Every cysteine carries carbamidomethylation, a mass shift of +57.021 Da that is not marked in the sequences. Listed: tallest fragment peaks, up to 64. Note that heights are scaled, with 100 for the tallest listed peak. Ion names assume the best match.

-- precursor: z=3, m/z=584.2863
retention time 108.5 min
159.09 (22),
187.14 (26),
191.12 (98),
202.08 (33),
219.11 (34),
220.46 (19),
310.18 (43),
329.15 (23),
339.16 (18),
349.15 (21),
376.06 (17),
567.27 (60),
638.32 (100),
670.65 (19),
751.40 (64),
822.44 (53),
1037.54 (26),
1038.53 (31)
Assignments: 310.18 = y2; 638.32 = y5; 751.40 = y6; 822.44 = y7; 1037.54 = y9; 219.11 = b2; 567.27 = b5; 191.12 = a2; 202.08 = int SN; 329.15 = int AQE; 349.15 = int FSN; 1038.53 = y9 M+1
Best hit: AFSNFFSQALAQEYK
Match probability: 99%
Could also be: none in contention
PTMs: none
Elemental formula: C82H115N19O24
Calculated mass: 1749.8362 Da
Mass error: +0.5 ppm
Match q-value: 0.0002
Protein match: Uncharacterized protein (RvY_12659-1, A0A1D1VMI7)
Precursor neutral mass: 1749.837 Da
Residues the ladder does not order: A1-F2, S3-F5, S7-Q8, A11-E13, Y14-K15

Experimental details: The study covers Ramazzottius varieornatus and Hypsibius exemplaris. Sample details: material: storage cells; treatment: starved 48 h. For digestion, trypsin was used. Acquisition details: instrument Orbitrap Exploris 480, fragmentation HCD.